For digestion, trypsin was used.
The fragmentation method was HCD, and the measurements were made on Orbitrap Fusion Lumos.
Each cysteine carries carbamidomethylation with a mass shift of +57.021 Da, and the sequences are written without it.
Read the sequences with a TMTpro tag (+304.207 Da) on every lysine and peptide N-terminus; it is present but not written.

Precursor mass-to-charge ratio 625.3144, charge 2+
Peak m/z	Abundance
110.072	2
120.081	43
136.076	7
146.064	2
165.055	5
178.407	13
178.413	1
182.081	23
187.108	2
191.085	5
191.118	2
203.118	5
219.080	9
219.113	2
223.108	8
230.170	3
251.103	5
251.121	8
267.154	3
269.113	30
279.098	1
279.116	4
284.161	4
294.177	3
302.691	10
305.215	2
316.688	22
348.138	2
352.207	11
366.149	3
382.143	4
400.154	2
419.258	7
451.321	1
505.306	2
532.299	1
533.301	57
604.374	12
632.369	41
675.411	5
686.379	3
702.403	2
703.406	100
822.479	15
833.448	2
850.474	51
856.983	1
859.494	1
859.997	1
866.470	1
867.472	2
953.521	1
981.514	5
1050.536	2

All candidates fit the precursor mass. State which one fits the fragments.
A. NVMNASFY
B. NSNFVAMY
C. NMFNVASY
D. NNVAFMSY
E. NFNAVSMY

D fits best.

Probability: 99%
Peak assignments: Imm-F at 120.081; Imm-Y at 136.076; y1 at 182.081; int MS-CO at 191.085; int AF-CO at 191.118; int MS at 219.080; int AF at 219.113; y2-H2O at 251.103; int FM-CO at 251.121; y2 at 269.113; int FM at 279.116; tag ion at 305.215; int FMS-H2O at 348.138; int FMS at 366.149; y3-H2O at 382.143; y3 at 400.154; b1 at 419.258; a2 at 505.306; b2 at 533.301; a3 at 604.374; b3 at 632.369; a4 at 675.411; b4-NH3 at 686.379; b4 at 703.406; a5 at 822.479; b5-NH3 at 833.448; b5 at 850.474; a6 at 953.521; b6 at 981.514; b7-H2O at 1050.536